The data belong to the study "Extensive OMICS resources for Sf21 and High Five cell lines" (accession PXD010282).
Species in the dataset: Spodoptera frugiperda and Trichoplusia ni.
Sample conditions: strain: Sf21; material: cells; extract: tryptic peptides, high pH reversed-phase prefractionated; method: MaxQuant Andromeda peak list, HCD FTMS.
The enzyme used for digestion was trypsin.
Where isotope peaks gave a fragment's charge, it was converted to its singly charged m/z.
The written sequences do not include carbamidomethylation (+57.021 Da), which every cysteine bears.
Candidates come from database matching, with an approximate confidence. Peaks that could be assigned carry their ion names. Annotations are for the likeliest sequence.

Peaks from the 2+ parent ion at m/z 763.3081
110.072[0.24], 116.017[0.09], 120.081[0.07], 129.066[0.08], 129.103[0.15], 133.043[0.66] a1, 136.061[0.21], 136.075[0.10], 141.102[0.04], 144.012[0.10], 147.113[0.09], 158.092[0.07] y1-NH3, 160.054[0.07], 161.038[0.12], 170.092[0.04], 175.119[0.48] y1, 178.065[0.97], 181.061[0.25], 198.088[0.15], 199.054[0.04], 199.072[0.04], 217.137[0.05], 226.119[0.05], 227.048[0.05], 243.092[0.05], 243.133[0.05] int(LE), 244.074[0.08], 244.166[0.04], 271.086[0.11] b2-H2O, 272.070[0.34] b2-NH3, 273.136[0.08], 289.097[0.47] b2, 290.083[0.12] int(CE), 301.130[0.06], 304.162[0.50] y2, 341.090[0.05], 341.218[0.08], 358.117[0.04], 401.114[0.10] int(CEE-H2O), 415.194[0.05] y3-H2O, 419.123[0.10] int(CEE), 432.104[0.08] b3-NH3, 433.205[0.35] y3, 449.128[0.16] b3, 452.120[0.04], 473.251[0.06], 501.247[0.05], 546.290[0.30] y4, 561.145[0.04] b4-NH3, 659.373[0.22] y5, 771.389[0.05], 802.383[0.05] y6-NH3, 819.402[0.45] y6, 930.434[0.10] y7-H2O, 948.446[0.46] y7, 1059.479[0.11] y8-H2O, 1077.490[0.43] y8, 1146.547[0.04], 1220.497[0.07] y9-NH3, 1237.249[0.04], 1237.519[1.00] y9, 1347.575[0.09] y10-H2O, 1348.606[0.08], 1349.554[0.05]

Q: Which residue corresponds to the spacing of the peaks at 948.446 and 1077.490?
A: The two peaks differ by 129.044; this matches glutamate (E), residue mass 129.043.

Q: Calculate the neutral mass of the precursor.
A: A neutral mass of 1524.602 Da follows from (m/z − 1.00728) × 2.

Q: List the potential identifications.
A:
1. CQCEECLLEER (99%)

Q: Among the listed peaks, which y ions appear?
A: y1, y2, y3, y4, y5, y6, y7, y8 and y9.